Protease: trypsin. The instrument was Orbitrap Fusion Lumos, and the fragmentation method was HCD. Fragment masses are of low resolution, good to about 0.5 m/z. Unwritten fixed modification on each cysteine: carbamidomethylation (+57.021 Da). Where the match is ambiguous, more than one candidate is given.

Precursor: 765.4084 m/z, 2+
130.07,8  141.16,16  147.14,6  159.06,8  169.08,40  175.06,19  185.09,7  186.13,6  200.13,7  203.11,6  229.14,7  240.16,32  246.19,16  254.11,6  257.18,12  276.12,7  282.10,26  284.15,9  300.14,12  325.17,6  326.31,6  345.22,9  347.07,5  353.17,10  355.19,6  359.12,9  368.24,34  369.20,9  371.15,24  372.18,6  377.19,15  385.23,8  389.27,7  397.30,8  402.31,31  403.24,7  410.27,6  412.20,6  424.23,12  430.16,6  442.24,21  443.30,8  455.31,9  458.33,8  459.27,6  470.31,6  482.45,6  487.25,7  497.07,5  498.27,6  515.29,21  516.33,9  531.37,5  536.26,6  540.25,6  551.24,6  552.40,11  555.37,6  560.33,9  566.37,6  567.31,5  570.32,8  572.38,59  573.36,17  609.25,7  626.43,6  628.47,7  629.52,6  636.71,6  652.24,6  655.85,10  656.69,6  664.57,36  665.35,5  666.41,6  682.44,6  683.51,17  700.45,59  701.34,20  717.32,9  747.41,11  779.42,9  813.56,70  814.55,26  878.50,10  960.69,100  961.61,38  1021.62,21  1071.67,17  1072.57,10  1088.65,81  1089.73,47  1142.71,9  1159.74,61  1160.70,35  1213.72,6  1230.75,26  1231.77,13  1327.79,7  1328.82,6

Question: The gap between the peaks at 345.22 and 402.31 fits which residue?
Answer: The spacing of 57.09 matches glycine (G), whose residue mass is 57.02.

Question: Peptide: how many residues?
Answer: The peptide has 15 residues.

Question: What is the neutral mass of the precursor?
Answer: From (m/z − 1.00728) × 2 we get 1528.802 Da.

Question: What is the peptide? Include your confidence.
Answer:
1) DSPAAQFLQGLGVAR, probability 99%

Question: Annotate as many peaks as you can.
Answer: y2 (246.19), y3 (345.22), y4 (402.31), y5 (515.29), y6 (572.38), y7 (700.45), y8 (813.56), y9 (960.69), y10 (1088.65), y11 (1159.74), y12 (1230.75), y13 (1327.79), y13²⁺ (664.57), b2 (203.11), b3 (300.14), b4 (371.15), b5 (442.24), b6 (570.32), b7 (717.32), y2-NH3 (229.14), y4-NH3 (385.23), y5-NH3 (498.27), y6-NH3 (555.37), y7-H2O (682.44), y7-NH3 (683.51), y10-NH3 (1071.67), y11-NH3 (1142.71), y12-NH3 (1213.72), b2-H2O (185.09), b3-H2O (282.10), b4-H2O (353.17), b5-H2O (424.23), b6-H2O (552.40), a2 or y1 (175.06), b4 isotope (372.18), y4 isotope (403.24), b5 isotope (443.30), y5 isotope (516.33), y6 isotope (573.36), y7 isotope (701.34), y8 isotope (814.55), y9 isotope (961.61), y10-NH3 isotope (1072.57), y10 isotope (1089.73), y11 isotope (1160.70), y12 isotope (1231.77), y13 isotope (1328.82)

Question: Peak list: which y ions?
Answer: y2, y3, y4, y5, y6, y7, y8, y9, y10, y11, y12 and y13.

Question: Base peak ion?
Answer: m/z 960.69, ion y9, the last 9 residues (FLQGLGVAR), charge 1+.

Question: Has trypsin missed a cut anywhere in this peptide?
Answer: Count: 0.

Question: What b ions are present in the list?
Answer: b2, b3, b4, b5, b6 and b7.